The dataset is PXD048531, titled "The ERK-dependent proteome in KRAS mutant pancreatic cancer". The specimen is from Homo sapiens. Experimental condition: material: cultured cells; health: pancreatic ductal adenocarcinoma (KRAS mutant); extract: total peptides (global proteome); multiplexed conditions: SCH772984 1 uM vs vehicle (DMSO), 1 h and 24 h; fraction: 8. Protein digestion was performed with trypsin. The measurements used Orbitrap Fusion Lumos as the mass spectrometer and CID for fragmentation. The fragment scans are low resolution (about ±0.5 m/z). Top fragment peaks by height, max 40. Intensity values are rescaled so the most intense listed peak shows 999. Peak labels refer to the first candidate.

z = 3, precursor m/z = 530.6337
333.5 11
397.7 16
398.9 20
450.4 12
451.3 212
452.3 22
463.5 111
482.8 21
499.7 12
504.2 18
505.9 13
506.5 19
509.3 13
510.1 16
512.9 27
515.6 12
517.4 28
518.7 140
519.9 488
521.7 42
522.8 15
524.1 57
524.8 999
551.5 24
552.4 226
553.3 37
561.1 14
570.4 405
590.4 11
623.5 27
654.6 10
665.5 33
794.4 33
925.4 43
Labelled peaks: y(1) (451.3), y(2) (552.4), y(4)^2+ (398.9), b(4) (794.4), b(6)^2+ (519.9), b(7)^2+ (570.4), b(2)-NH3 (517.4), y(5)^2+ or b(5)^2+ (463.5), p-H2O^3+ (524.8), y(1) isotope (452.3), y(2) isotope (553.3)
Peptide: (+304.21)-TQMEMLTK(+304.21)
ID confidence: 99%
Modified residues: a TMTpro tag on the N-terminus and a TMTpro tag on K8
Theoretical neutral mass: 1588.8814 Da
Precursor error: -1.3 ppm
Matched intensity: 81%
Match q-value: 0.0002
Organism: Homo sapiens
Measured neutral mass: 1588.879 Da